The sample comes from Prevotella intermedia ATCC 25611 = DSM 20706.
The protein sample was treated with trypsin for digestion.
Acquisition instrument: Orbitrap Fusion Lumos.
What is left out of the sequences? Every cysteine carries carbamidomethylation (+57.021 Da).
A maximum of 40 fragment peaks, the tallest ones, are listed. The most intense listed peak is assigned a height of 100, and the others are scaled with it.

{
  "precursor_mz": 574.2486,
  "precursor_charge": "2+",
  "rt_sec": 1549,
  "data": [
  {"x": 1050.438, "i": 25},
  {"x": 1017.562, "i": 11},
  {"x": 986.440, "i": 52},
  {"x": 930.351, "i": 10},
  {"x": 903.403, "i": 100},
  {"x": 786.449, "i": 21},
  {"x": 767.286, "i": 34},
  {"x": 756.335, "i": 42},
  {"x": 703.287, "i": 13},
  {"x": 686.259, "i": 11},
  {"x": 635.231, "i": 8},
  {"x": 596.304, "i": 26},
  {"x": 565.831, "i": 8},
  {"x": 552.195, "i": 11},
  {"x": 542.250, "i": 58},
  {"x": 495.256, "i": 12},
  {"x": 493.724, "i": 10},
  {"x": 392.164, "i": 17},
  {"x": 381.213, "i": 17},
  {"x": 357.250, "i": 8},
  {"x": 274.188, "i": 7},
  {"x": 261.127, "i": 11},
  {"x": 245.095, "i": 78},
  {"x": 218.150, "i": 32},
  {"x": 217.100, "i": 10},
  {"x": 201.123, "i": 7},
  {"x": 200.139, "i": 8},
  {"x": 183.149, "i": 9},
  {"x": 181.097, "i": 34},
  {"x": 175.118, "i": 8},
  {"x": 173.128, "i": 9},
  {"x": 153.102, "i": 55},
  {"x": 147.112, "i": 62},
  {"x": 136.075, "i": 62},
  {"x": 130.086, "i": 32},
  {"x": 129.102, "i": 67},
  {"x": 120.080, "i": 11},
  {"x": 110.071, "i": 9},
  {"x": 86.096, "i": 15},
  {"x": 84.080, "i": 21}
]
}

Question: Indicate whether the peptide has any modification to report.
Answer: Yes, the peptide is modified: oxidation on M2.

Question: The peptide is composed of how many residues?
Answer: 9 residues.

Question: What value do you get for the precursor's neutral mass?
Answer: First m/z − 1.00728, then × 2: 1146.483 Da.

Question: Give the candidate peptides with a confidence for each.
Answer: PM(+15.99)FCTNYAK
P(correct): 99%

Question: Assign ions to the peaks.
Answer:
Imm-K-17 84.080
Imm-F 120.080
y1-18 129.102
y1-17 130.086
Imm-Y 136.075
y1 147.112
b2-64 181.097
y2-18 200.139
y2-17 201.123
a2 217.100
y2 218.150
b2 245.095
y3 381.213
b3 392.164
y4 495.256
parent-64^2 542.250
b4 552.195
y5 596.304
b5-18 635.231
b6-64 703.287
y6 756.335
b6 767.286
y7 903.403
b7 930.351
y8-64 986.440
y8 1050.438

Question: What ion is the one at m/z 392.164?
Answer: The ion b3 accounts for m/z 392.164: the first 3 residues (PMF), charge 1+.